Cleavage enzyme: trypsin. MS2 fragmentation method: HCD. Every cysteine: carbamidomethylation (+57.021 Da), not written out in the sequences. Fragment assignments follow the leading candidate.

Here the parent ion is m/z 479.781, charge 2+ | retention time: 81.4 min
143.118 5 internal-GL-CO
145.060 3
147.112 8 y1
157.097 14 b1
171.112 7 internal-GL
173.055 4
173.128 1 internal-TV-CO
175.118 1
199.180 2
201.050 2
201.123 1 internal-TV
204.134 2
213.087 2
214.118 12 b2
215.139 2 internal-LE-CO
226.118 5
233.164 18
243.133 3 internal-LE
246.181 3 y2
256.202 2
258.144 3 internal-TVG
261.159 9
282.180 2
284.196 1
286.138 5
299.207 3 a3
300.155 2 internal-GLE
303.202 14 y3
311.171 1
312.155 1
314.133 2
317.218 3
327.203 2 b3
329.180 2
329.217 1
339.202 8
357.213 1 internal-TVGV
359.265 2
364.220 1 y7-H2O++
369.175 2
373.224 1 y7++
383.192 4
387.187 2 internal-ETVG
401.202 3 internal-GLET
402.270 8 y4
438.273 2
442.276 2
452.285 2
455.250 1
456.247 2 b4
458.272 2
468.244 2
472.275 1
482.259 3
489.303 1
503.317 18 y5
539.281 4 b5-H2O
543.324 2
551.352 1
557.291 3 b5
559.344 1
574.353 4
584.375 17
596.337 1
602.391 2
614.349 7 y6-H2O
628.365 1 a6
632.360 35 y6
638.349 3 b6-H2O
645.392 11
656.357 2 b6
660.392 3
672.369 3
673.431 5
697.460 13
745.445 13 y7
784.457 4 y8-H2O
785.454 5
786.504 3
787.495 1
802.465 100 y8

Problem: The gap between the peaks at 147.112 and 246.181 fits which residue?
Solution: Measured gap 99.069 versus residue mass 99.068: a match to valine (V).

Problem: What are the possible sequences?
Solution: (+43.01)-IGLETVGVK
Chance of being right: 0.99
Could also be: nothing close